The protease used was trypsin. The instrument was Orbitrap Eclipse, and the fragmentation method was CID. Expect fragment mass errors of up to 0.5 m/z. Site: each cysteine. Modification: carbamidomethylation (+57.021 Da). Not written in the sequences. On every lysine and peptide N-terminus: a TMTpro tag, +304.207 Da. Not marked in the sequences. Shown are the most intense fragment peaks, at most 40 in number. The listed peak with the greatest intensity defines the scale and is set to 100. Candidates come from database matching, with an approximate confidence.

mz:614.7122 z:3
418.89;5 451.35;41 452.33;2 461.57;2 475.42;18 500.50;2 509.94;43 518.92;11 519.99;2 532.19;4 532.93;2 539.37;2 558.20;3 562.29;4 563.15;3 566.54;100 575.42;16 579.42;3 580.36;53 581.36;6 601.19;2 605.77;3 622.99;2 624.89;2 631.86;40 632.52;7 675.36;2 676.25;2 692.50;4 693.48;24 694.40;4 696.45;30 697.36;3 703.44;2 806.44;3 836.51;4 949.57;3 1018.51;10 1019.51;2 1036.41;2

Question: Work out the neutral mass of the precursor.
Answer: Multiplying (m/z − 1.00728) by 3 gives a neutral mass of 1841.115 Da.

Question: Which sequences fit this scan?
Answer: FAEIALSLLEK - firm

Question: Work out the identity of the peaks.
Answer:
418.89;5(b5(2+)) 451.35;41(y1) 452.33;2(n/a) 461.57;2(n/a) 475.42;18(b6(2+)) 500.50;2(n/a) 509.94;43(b7-H2O(2+)) 518.92;11(b7(2+)) 519.99;2(n/a) 532.19;4(n/a) 532.93;2(n/a) 539.37;2(y7(2+)) 558.20;3(n/a) 562.29;4(y2-H2O) 563.15;3(n/a) 566.54;100(b8-H2O(2+)) 575.42;16(b8(2+)) 579.42;3(n/a) 580.36;53(y2) 581.36;6(y2 iso1) 601.19;2(n/a) 605.77;3(n/a) 622.99;2(b9-H2O(2+)) 624.89;2(n/a) 631.86;40(b9(2+)) 632.52;7(n/a) 675.36;2(y3-H2O) 676.25;2(n/a) 692.50;4(n/a) 693.48;24(y3) 694.40;4(y3 iso1) 696.45;30(n/a) 697.36;3(n/a) 703.44;2(n/a) 806.44;3(y4) 836.51;4(b5) 949.57;3(b6) 1018.51;10(n/a) 1019.51;2(n/a) 1036.41;2(n/a)

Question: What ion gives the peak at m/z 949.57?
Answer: Assignment for m/z 949.57: b6, i.e. the first 6 residues (FAEIAL), charge 1+.

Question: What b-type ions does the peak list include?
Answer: b5, b6, b7, b8 and b9.

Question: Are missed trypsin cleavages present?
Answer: Missed cleavages: none.